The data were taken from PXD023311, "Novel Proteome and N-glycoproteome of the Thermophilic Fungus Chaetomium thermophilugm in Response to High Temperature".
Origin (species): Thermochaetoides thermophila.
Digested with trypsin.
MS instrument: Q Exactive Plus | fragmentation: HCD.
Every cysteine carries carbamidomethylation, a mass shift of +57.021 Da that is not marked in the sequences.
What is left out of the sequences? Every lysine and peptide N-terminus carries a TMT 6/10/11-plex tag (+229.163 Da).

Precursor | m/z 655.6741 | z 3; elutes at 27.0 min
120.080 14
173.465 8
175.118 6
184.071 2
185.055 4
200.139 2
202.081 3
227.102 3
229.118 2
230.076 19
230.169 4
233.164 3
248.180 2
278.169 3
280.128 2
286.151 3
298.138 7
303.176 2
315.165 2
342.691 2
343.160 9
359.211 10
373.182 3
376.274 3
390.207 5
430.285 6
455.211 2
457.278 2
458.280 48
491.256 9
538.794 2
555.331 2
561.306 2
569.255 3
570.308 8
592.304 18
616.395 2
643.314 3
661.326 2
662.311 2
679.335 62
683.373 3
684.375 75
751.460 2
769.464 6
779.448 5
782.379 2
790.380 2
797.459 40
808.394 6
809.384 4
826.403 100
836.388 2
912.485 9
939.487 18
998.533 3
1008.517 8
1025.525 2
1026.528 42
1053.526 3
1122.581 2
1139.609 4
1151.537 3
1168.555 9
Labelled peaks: Imm-F (120.080), y(1) (175.118), internal-N[Deamidated]N-CO (202.081), internal-PE (227.102), internal-LN[Deamidated] (229.118), internal-N[Deamidated]N (230.076), tag ion (230.169), y(2)-NH3 (286.151), y(2) (303.176), internal-LN[Deamidated]N (343.160), b(1) (359.211), y(3)-NH3 (373.182), y(3) (390.207), a(2) (430.285), internal-PELN[Deamidated] (455.211), b(2) (458.280), y(4) (491.256), b(3) (555.331), internal-PELN[Deamidated]N (569.255), y(5) (592.304), y(6)-H2O (661.326), y(6)-NH3 (662.311), y(6) (679.335), b(4) (684.375), a(5) (769.464), b(5)-H2O (779.448), b(5) (797.459), y(7)-H2O (808.394), y(7) (826.403), b(6) (912.485), y(8) (939.487), a(7) (998.533), b(7)-H2O (1008.517), b(7) (1026.528), y(9) (1053.526), b(8)-NH3 (1122.581), b(8) (1139.609), y(10)-NH3 (1151.537), y(10) (1168.555)
Peptide call: EVPELN[Deamidated]NIFSTTSQR
Match confidence: high, 98%
Modified residues: deamidation on N6
Error: -2.5 ppm
Intensity explained: 88%
Backbone bonds with an ion: 14 of 14